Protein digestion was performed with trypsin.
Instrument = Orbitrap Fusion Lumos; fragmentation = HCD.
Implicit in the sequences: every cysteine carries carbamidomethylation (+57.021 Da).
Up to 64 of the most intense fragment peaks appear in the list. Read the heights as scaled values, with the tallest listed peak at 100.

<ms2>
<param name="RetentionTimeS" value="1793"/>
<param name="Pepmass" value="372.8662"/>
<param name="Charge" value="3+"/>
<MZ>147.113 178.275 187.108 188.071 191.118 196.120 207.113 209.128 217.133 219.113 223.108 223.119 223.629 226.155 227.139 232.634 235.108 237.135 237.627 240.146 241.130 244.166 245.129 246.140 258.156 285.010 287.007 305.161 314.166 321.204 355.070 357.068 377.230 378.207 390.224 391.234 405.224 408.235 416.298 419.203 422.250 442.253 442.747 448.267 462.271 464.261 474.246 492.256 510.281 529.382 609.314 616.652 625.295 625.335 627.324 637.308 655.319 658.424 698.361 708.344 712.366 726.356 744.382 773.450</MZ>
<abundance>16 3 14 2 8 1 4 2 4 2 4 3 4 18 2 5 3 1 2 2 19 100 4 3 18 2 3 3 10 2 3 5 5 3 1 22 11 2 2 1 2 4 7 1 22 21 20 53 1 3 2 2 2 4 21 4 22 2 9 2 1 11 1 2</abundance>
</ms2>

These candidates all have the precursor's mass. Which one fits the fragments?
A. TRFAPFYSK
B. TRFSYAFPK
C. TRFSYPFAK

Choice B, TRFSYAFPK. b and y ions with a match: 4 for A, 12 for B and 8 for C.

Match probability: 99%
Peak identities:
147.113: y1
191.118: int(AF-CO)
196.120: y3(2+)
207.113: int(FS-CO)
217.133: int(FP-CO)
219.113: int(AF)
226.155: y2-H2O
227.139: y2-NH3
235.108: int(FS)
237.627: b4-H2O(2+)
240.146: b2-H2O
241.130: b2-NH3
244.166: y2
245.129: int(FP)
258.156: b2
377.230: a3
391.234: y3
405.224: b3
462.271: y4
464.261: a4
474.246: b4-H2O
492.256: b4
625.335: y5
627.324: a5
637.308: b5-H2O
655.319: b5
698.361: a6
708.344: b6-H2O
712.366: y6
726.356: b6